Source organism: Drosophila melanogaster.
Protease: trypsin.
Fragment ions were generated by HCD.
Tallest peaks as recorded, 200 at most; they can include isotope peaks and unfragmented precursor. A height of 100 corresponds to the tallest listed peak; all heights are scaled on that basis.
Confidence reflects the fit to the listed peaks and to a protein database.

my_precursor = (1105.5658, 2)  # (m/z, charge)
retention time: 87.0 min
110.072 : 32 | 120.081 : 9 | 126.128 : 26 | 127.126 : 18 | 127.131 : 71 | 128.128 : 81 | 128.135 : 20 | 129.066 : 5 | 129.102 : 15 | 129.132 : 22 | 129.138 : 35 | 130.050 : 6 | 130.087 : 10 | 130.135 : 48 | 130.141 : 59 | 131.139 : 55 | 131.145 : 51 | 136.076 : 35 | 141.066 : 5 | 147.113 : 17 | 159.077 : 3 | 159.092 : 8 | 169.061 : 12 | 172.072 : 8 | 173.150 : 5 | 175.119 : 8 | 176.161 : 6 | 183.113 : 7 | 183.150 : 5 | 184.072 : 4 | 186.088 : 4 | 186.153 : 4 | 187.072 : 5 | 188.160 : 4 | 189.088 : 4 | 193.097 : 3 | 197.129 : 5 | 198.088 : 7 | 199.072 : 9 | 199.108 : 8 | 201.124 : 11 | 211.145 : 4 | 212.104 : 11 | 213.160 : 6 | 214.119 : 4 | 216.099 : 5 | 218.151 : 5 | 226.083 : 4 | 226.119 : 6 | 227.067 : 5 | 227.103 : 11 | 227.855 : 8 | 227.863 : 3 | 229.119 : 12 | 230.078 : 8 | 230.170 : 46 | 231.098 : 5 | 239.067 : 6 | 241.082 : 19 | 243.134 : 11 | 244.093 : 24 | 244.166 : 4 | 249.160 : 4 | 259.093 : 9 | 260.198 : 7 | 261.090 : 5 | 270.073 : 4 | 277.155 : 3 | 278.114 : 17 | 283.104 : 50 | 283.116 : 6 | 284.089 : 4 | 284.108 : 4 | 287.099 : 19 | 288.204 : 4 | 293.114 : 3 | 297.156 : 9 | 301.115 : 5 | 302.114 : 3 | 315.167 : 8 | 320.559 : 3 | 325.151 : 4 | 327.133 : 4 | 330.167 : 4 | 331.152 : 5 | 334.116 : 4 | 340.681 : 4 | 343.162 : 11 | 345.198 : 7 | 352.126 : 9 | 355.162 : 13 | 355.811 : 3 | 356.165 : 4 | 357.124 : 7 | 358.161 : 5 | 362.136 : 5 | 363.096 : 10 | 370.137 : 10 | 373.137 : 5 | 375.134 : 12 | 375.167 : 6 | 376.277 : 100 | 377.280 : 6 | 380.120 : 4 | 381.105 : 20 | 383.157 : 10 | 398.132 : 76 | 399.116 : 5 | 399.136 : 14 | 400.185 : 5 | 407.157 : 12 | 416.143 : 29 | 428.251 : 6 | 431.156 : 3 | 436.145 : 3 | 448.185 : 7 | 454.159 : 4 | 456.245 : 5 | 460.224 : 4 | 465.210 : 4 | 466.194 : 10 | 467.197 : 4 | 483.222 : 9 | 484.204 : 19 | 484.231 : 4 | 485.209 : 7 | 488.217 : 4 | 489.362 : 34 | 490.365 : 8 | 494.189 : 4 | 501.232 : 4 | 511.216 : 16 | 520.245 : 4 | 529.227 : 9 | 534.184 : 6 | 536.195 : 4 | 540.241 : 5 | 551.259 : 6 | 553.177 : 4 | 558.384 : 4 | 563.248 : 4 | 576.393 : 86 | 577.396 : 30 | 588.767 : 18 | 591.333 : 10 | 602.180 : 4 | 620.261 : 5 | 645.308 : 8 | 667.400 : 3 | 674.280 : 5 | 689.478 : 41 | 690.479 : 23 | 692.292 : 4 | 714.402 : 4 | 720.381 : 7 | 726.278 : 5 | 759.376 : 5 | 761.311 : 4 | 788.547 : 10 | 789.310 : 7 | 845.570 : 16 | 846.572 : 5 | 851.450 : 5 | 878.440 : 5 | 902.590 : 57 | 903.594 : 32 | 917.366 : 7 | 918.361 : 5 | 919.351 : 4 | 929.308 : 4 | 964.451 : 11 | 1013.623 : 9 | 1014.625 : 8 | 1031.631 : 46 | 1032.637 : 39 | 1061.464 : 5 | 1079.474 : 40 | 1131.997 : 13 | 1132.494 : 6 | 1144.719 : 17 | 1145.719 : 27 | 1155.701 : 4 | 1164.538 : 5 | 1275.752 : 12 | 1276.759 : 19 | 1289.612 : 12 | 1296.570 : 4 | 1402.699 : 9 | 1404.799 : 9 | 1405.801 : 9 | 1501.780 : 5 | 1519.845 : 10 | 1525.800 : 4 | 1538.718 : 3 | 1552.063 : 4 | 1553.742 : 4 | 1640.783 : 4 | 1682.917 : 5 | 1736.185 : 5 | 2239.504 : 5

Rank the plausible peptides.
#1 EGNDLYNEMIEGGVISLK[+229.1629] (99%)

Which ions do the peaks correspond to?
{"376.277": "y1", "576.393": "y3", "128.128": "reporter", "398.132": "b4-H2O", "127.131": "reporter", "130.141": "reporter", "902.590": "y7", "131.139": "reporter", "131.145": "reporter", "283.104": "b3-H2O", "130.135": "reporter", "1031.631": "y8", "230.170": "whole tag", "689.478": "y4", "1032.637": "y8 M+1", "129.138": "reporter", "136.076": "imm(Y)", "489.362": "y2", "903.594": "y7 M+1", "577.396": "y3 M+1", "416.143": "b4", "126.128": "reporter", "244.093": "internal NE", "690.479": "y4 M+1", "129.132": "reporter", "128.135": "reporter", "287.099": "internal GND", "127.126": "reporter", "1144.719": "y9", "278.114": "internal YN", "511.216": "b5-H2O", "845.570": "y6", "399.136": "b4-H2O M+1", "407.157": "internal YNE", "375.134": "internal NEM", "229.119": "internal DL", "169.061": "b2-H2O", "1275.752": "y10", "201.124": "internal IS", "343.162": "internal NDL", "243.134": "internal IE", "788.547": "y5", "529.227": "b5", "1013.623": "y8-H2O", "1404.799": "y11", "1405.801": "y11 M+1", "490.365": "y2 M+1", "172.072": "internal GN", "1014.625": "y8-H2O M+1", "230.078": "internal ND", "917.366": "b8-H2O", "789.310": "b7-NH3", "357.124": "internal NEM-H2O", "183.113": "internal IS-H2O", "213.160": "internal VI", "377.280": "y1 M+1", "399.116": "b4-NH3", "187.072": "b2", "301.115": "b3", "674.280": "b6-H2O", "846.572": "y6 M+1", "216.099": "internal NE-CO", "918.361": "b8-H2O M+1", "400.185": "internal GNDL", "261.090": "internal EM", "692.292": "b6", "214.119": "internal GGV", "284.108": "b3-H2O M+1", "501.232": "a5", "488.217": "internal NEMI", "558.384": "y3-H2O", "249.160": "internal LY-CO", "284.089": "b3-NH3", "520.245": "internal LYNE", "226.083": "internal NE-H2O", "159.077": "a2", "277.155": "internal LY"}